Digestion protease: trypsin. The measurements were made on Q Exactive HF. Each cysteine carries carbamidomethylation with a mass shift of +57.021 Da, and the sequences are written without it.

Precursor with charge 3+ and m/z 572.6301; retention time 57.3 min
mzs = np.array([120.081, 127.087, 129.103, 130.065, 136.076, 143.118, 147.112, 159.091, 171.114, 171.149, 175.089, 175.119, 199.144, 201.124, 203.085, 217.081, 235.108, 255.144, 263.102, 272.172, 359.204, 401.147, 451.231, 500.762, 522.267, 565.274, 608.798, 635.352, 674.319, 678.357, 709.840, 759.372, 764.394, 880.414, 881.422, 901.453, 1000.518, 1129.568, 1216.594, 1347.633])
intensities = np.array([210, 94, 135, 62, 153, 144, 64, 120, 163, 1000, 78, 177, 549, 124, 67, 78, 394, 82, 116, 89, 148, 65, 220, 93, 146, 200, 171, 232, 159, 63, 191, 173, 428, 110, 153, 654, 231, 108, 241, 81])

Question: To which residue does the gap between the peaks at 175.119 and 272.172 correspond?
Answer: Difference 97.053, in line with proline (P) (residue mass 97.053).

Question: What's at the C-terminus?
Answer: R, that is, arginine.

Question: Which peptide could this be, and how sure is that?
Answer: VVVAMSEVHELYSPR
Conf.: secure

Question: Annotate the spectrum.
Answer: 136.076 Y immonium | 143.118 internal VA-CO | 171.114 internal VA | 171.149 a2 | 175.089 internal AM-CO | 175.119 y1 | 199.144 b2 | 203.085 internal AM | 217.081 internal SE | 255.144 y2-NH3 | 272.172 y2 | 359.204 y3 | 451.231 y7(2+) | 500.762 y8(2+) | 522.267 y4 | 608.798 y10(2+) | 635.352 y5 | 674.319 y11(2+) | 709.840 y12(2+) | 759.372 y13(2+) | 764.394 y6 | 901.453 y7 | 1000.518 y8 | 1129.568 y9 | 1216.594 y10 | 1347.633 y11

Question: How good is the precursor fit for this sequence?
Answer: The calculated value is m/z 572.6310, and the resulting error is -1.6 ppm.

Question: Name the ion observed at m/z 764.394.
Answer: At m/z 764.394 the ion is y6, which denotes the last 6 residues (ELYSPR), charge 1+.

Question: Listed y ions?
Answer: y1, y2, y3, y4, y5, y6, y7, y8, y9, y10, y11, y12 and y13.